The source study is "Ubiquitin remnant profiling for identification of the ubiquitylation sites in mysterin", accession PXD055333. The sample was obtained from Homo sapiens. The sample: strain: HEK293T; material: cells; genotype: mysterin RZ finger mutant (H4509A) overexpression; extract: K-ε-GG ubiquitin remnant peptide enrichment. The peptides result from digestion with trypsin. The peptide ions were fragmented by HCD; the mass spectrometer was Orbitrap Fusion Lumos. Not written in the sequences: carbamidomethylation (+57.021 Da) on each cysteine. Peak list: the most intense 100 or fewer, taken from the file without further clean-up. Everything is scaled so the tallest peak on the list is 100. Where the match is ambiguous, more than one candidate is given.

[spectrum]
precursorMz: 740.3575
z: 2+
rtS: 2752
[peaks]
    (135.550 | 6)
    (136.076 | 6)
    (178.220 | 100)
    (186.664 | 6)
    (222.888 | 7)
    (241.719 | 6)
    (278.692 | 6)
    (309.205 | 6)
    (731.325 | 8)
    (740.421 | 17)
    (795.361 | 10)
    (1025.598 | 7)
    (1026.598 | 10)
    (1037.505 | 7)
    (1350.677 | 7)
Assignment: EEAIK(+114.04)FSEEQR
Confidence: good
Mods: a diglycine remnant of ubiquitin on K5; Intensity explained: 12%; Backbone bonds with an ion: 3 of 10; From protein: X-ray repair cross-complementing protein 5 (XRCC5, P13010); Location: 644-654; Organism: Homo sapiens; Order not fixed by the main ion series: E2-I4, F6-R11
Interpreted peaks:
  795.361 y6
  1037.505 y7
  1350.677 y10